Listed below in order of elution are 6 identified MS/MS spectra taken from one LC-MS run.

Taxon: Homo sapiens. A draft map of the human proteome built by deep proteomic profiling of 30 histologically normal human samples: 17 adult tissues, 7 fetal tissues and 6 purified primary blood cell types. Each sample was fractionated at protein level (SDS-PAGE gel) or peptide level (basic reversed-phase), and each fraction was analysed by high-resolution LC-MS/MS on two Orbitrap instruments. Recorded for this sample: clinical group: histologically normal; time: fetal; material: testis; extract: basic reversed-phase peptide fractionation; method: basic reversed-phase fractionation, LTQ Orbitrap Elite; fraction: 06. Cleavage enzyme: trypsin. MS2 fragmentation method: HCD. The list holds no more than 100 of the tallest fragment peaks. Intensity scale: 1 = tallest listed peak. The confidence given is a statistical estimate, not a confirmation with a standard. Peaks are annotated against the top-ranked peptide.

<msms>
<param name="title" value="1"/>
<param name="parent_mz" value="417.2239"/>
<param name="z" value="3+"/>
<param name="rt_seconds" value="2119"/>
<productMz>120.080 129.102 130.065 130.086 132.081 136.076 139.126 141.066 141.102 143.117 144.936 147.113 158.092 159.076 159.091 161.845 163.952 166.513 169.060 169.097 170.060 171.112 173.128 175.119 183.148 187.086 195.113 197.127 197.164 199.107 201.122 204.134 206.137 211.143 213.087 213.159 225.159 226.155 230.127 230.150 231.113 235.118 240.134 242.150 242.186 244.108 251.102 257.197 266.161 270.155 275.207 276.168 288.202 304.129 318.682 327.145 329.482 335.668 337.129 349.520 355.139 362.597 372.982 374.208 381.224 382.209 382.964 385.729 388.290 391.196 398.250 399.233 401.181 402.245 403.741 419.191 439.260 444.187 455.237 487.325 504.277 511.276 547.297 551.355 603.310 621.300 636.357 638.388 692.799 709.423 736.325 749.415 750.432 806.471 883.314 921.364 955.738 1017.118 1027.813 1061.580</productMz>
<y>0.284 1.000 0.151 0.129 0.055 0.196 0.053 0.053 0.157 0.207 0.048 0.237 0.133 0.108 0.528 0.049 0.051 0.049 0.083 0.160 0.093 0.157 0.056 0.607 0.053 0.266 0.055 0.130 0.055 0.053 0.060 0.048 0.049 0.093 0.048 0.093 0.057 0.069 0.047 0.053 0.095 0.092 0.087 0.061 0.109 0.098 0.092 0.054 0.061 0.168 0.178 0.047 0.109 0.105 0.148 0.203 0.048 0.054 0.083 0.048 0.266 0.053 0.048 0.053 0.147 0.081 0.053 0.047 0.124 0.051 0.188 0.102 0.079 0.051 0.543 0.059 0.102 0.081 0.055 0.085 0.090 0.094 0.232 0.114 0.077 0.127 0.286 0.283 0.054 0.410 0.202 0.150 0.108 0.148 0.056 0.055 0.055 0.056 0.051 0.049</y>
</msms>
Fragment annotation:
  147.113 y1
  275.207 y2
  388.290 y3
  551.355 y4
  638.388 y5
  709.423 y6
  806.471 y7
  403.741 y7(2+)
  439.260 y8(2+)
  374.208 y10(3+)
  444.187 b4
  129.102 y1-H2O
  130.086 y1-NH3
  257.197 y2-H2O
  169.060 b2-H2O
  355.139 b3-H2O
  159.076 a2
  240.134 int. APA
  419.191 int. PASY
  136.076 Y immonium
  159.091 W immonium
Sequence: EGWAPASYLKK, probability 99%

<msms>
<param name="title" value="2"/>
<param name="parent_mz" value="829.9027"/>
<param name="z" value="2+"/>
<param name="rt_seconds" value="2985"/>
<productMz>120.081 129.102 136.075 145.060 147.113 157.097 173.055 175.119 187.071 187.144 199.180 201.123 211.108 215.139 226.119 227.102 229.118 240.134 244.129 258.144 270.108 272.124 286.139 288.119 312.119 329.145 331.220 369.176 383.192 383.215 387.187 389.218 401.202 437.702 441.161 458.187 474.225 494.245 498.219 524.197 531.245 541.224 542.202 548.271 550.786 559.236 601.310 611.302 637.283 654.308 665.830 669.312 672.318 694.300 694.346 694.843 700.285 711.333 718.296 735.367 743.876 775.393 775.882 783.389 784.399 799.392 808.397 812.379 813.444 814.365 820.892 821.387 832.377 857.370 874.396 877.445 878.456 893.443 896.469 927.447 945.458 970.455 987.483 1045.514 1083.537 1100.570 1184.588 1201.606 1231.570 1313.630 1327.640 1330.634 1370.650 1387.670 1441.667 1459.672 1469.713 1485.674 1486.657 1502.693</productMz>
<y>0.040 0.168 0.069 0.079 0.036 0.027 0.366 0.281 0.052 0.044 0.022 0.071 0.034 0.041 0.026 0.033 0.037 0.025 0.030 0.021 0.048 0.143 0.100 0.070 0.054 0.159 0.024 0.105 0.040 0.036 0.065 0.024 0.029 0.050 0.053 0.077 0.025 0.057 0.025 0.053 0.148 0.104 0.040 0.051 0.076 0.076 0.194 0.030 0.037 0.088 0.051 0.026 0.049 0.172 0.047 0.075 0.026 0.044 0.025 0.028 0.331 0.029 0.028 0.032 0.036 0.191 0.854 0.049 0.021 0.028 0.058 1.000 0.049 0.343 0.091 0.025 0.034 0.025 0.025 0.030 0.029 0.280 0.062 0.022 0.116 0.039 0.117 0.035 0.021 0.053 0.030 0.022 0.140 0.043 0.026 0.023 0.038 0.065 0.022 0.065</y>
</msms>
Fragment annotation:
  175.119 y1
  331.220 y2
  548.271 y4
  711.333 y5
  874.396 y6
  437.702 y6(2+)
  987.483 y7
  494.245 y7(2+)
  1100.570 y8
  550.786 y8(2+)
  1201.606 y9
  601.310 y9(2+)
  665.830 y10(2+)
  1387.670 y11
  694.346 y11(2+)
  743.876 y12(2+)
  173.055 b1
  272.124 b2
  329.145 b3
  458.187 b4
  559.236 b5
  672.318 b6
  474.225 y3-NH3
  531.245 y4-NH3
  857.370 y6-NH3
  970.455 y7-NH3
  1083.537 y8-NH3
  1184.588 y9-NH3
  1313.630 y10-NH3
  1370.650 y11-NH3
  1469.713 y12-NH3
  735.367 y12-NH3(2+)
  541.224 b5-H2O
  654.308 b6-H2O
  145.060 a1
  244.129 a2
  820.892 precursor-H2O(2+)
  821.387 precursor-NH3(2+)
  129.102 int. VG-CO
  157.097 int. VG
  187.071 int. GE
  187.144 int. TL-CO
  215.139 int. TL
  270.108 int. GET-H2O
  286.139 int. VGE
  288.119 int. GET
  387.187 int. VGET
  401.202 int. GETL
  136.075 Y immonium
  694.843 y11(2+) iso1
Sequence: [+43.0058]-EVGETLLYYGC[+57.0215]RR, probability 99%
Protein: NADPH--cytochrome P450 reductase (POR, P16435)
Protein positions: 556-568

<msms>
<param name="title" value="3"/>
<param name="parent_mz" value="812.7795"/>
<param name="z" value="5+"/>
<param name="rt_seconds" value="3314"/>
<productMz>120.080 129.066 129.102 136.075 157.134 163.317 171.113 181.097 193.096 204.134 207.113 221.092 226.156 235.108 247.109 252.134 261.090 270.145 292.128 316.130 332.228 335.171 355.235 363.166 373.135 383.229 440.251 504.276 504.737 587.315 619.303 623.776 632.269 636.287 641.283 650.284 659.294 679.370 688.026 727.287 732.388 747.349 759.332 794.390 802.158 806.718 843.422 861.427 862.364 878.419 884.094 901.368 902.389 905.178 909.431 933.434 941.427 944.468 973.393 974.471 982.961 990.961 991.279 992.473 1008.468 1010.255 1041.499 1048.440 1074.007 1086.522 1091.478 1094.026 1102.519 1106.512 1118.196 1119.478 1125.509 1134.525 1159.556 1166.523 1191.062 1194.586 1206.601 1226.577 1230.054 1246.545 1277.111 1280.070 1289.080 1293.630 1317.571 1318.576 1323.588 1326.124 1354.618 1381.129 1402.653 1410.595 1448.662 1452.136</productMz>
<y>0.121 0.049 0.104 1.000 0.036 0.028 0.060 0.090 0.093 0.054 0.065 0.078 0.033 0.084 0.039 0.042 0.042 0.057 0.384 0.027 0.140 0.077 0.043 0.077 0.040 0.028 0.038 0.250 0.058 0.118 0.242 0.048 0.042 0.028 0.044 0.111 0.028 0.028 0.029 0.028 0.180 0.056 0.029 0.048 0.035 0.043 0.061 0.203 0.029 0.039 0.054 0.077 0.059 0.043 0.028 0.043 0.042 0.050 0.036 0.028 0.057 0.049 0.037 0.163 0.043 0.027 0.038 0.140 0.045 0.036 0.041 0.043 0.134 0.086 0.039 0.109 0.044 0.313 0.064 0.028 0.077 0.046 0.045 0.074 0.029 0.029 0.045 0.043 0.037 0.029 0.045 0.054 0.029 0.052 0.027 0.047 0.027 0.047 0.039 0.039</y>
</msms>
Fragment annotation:
  204.134 y2
  332.228 y3
  504.276 y5
  619.303 y6
  732.388 y7
  861.427 y8
  992.473 y9
  1206.601 y11
  1293.630 y12
  933.434 y17(2+)
  982.961 y18(2+)
  1134.525 y21(2+)
  1191.062 y22(2+)
  794.390 y22(3+)
  1226.577 y23(2+)
  1277.111 y24(2+)
  884.094 y25(3+)
  129.066 b2
  292.128 b3
  363.166 b4
  632.269 b12(2+)
  1410.595 b13
  129.102 y1-H2O
  843.422 y8-H2O
  974.471 y9-H2O
  1448.662 y14-NH3
  1102.519 y21-CH4SO(2+)
  1125.509 y21-H2O(2+)
  1194.586 y23-CH4SO(2+)
  1289.080 b24-H2O(2+)
  335.171 a4
  171.113 int. IG
  193.096 int. GY-CO
  207.113 int. YA-CO
  221.092 int. GY
  226.156 int. PK
  235.108 int. YA
  247.109 int. M[+15.9949]V
  252.134 int. PTA-H2O
  261.090 int. ME
  270.145 int. PTA
  373.135 int. AGED
  383.229 int. PTAI
  440.251 int. PKVD
  587.315 int. PKVDF
  120.080 F immonium
  136.075 Y immonium
Sequence: AGYAGEDC[+57.0215]PKVDFPTAIGM[+15.9949]VVERDDGSTLMEIDGDKGK, probability 95%
Protein: Actin-like protein 6A (ACTL6A, O96019)
Protein positions: 25-62

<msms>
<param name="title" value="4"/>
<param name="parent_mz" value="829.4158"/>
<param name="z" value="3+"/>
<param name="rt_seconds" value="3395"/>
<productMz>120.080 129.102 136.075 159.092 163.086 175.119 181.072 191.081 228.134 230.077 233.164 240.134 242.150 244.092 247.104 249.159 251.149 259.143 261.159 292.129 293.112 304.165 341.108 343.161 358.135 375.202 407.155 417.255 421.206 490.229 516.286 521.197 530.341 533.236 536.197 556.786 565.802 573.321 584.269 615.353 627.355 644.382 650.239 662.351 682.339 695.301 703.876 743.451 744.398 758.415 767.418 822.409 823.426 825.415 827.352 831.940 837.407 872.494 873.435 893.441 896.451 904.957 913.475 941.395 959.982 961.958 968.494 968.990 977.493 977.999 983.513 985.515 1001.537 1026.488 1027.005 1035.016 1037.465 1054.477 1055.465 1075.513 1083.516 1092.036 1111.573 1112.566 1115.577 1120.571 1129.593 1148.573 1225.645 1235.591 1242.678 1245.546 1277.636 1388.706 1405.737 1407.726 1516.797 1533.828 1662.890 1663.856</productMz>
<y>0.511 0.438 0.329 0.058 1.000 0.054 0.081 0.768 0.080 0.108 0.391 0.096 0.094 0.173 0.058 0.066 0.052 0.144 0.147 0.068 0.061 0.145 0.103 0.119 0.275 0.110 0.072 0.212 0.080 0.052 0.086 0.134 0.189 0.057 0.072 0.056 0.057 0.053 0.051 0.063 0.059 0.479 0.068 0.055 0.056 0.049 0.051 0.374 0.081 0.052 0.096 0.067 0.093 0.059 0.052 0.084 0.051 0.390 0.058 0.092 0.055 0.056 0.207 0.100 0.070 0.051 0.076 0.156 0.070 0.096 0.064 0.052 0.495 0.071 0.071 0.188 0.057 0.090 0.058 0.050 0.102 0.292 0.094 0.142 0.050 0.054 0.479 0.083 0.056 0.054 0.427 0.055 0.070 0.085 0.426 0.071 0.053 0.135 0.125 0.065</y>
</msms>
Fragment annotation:
  417.255 y3
  530.341 y4
  644.382 y5
  743.451 y6
  872.494 y7
  1001.537 y8
  1129.593 y9
  1242.678 y10
  1405.737 y11
  1533.828 y12
  767.418 y12(2+)
  1662.890 y13
  831.940 y13(2+)
  913.475 y14(2+)
  977.493 y15(2+)
  1035.016 y16(2+)
  1092.036 y17(2+)
  1148.573 y18(2+)
  191.081 b1
  304.165 b2
  533.236 b4
  129.102 y1-H2O
  627.355 y5-NH3
  983.513 y8-H2O
  1111.573 y9-H2O
  1112.566 y9-NH3
  556.786 y9-NH3(2+)
  1225.645 y10-NH3
  1388.706 y11-NH3
  1516.797 y12-NH3
  758.415 y12-H2O(2+)
  904.957 y14-NH3(2+)
  968.494 y15-H2O(2+)
  968.990 y15-NH3(2+)
  1026.488 b16-H2O(2+)
  1083.516 b17-H2O(2+)
  163.086 a1
  228.134 int. IN
  230.077 int. ND
  242.150 int. LQ
  244.092 int. DQ
  292.129 int. QY
  293.112 int. YE
  343.161 int. IND
  358.135 int. NDQ
  407.155 int. DQY
  421.206 int. YEK
  521.197 int. NDQY
  536.197 int. DQYE
  584.269 int. YEKY
  120.080 F immonium
  136.075 Y immonium
  977.999 y15(2+) iso1
Sequence: [+43.0058]-FINDQYEKYLQEEVNINRK, probability 99%
Protein: Septin-9 (SEPTIN9, Q9UHD8)
Protein positions: 382-400

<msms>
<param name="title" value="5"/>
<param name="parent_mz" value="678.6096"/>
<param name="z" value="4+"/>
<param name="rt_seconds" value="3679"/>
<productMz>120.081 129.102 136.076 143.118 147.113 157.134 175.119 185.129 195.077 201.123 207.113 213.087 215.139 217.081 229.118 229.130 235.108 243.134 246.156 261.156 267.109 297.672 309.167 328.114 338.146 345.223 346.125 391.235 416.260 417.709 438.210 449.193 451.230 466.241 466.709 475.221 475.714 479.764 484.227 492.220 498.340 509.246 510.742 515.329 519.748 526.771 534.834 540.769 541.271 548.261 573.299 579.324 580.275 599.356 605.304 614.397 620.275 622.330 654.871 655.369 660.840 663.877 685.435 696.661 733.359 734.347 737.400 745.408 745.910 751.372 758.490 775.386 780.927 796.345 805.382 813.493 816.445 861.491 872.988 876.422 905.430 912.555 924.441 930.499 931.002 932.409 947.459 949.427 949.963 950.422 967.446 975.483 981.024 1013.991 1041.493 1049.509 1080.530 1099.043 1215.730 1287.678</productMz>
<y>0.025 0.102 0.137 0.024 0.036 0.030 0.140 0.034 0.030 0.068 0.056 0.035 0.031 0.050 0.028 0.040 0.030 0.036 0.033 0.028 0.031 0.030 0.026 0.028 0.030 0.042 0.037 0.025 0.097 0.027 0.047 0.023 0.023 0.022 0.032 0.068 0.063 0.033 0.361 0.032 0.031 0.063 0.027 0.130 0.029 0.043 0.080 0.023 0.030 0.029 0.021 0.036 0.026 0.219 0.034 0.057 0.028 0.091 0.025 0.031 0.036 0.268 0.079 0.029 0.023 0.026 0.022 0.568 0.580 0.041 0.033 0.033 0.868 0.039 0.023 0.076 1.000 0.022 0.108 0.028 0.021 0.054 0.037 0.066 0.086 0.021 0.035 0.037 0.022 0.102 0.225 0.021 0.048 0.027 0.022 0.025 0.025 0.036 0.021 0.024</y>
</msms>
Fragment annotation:
  175.119 y1
  246.156 y2
  345.223 y3
  416.260 y4
  515.329 y5
  614.397 y6
  685.435 y7
  813.493 y8
  912.555 y9
  534.834 y10(2+)
  599.356 y11(2+)
  663.877 y12(2+)
  745.408 y13(2+)
  780.927 y14(2+)
  816.445 y15(2+)
  872.988 y16(2+)
  930.499 y17(2+)
  981.024 y18(2+)
  309.167 b2
  438.210 b3
  509.246 b4
  622.330 b5
  751.372 b6
  967.446 b8
  484.227 b8(2+)
  1080.530 b9
  540.769 b9(2+)
  949.963 b16(2+)
  1013.991 b17(2+)
  1049.509 b18(2+)
  1099.043 b19(2+)
  229.130 y2-NH3
  654.871 y12-H2O(2+)
  655.369 y12-NH3(2+)
  492.220 b4-NH3
  605.304 b5-NH3
  733.359 b6-H2O
  734.347 b6-NH3
  417.709 b7-H2O(2+)
  949.427 b8-H2O
  950.422 b8-NH3
  475.221 b8-H2O(2+)
  475.714 b8-NH3(2+)
  157.134 int. AI-CO
  185.129 int. AI
  201.123 int. DI-CO
  207.113 int. AY-CO
  215.139 int. IE-CO
  217.081 int. TD
  229.118 int. DI
  235.108 int. AY
  243.134 int. IE
  267.109 int. HE
  328.114 int. ETD-H2O
  338.146 int. HEA
  346.125 int. ETD
  451.230 int. HEAI
  136.076 Y immonium
  541.271 b9(2+) iso1
  745.910 y13(2+) iso1
  931.002 y17(2+) iso1
Sequence: [+43.0058]-KHEAIETDIAAYEERVQAVVAVAR, probability 99%
Protein: Spectrin beta chain, non-erythrocytic 1 (SPTBN1, Q01082)
Protein positions: 463-486

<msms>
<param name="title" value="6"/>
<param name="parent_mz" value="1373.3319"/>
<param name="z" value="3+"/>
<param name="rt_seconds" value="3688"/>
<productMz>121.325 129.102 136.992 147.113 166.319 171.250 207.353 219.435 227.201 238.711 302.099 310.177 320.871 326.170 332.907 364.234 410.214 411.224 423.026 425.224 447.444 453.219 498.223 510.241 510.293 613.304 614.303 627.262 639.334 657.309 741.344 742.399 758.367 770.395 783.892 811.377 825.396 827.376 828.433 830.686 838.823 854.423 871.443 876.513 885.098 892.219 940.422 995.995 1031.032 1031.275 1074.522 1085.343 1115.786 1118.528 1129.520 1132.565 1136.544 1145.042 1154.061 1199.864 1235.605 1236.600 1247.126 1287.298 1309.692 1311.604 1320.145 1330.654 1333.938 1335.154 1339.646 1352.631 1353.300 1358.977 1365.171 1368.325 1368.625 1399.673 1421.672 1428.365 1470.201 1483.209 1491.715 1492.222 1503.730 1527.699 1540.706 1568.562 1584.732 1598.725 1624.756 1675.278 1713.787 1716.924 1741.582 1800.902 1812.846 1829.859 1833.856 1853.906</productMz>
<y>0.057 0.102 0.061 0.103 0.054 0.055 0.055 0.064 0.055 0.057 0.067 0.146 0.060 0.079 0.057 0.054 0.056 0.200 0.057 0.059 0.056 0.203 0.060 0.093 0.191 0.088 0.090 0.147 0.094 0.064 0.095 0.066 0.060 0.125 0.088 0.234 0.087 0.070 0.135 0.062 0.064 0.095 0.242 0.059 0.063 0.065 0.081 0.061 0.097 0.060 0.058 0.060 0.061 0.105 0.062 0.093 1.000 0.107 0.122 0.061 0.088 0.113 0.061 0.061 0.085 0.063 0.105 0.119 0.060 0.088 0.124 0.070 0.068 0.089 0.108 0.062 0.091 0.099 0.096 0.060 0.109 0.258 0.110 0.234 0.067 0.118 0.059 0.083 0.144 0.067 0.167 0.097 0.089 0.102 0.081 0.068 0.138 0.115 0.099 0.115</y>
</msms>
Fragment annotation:
  147.113 y1
  310.177 y2
  411.224 y3
  510.293 y4
  639.334 y5
  811.377 y7
  940.422 y8
  1136.544 y10
  1235.605 y11
  1527.699 y13
  1584.732 y14
  1713.787 y15
  1812.846 y16
  453.219 b4
  510.241 b5
  657.309 b6
  770.395 b7
  871.443 b8
  1853.906 b18
  995.995 b19(2+)
  1491.715 b28(2+)
  129.102 y1-H2O
  1118.528 y10-H2O
  1368.625 y24-NH3(2+)
  854.423 b8-NH3
  1145.042 b22-NH3(2+)
  1483.209 b28-NH3(2+)
  425.224 a4
  742.399 a7
  302.099 int. EGD
  326.170 int. PDI
  364.234 int. LHI
  627.262 int. PVEGDE
  1236.600 y11 iso1
  1492.222 b28(2+) iso1
Sequence: [+43.0058]-SKGHGFITPADGGPDIFLHISDVEGEYVPVEGDEVTYK, probability 99%
Protein: Calcium-regulated heat-stable protein 1 (CARHSP1, Q9Y2V2)
Protein positions: 73-110